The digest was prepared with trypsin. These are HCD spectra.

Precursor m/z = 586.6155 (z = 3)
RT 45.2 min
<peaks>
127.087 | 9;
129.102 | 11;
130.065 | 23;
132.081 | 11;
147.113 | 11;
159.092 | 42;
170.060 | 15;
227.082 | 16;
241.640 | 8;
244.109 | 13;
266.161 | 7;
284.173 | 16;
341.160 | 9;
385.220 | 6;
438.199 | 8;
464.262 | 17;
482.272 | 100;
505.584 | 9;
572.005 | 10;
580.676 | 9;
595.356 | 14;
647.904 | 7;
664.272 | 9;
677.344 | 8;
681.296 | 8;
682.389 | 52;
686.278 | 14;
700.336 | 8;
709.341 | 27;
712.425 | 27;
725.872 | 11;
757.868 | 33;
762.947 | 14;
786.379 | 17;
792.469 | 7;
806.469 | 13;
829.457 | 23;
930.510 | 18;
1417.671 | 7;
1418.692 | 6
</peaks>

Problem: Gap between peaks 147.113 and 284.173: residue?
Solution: Taking the difference yields 137.060, in agreement with histidine (H), residue mass 137.059.

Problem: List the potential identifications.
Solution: WGPPGGEM(+15.99)TFSIPTHK, probability 0.95

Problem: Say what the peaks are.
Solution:
y4 482.272
y6 682.389
immonium W 159.092
y14²⁺ 757.868
y13²⁺ 709.341
y7 829.457
y8 930.510
y4-H2O 464.262
y15²⁺ 786.379
y2 284.173
y5 595.356
b2 244.109
y14-CH4SO²⁺ 725.872
y1-H2O 129.102
y1 147.113
y14³⁺ 505.584
b3 341.160
y13-CH4SO²⁺ 677.344
y4²⁺ 241.640
y13-H2O²⁺ 700.336
internal PPGGE 438.199
b7 681.296
y2-H2O 266.161
y13 1417.671
y3 385.220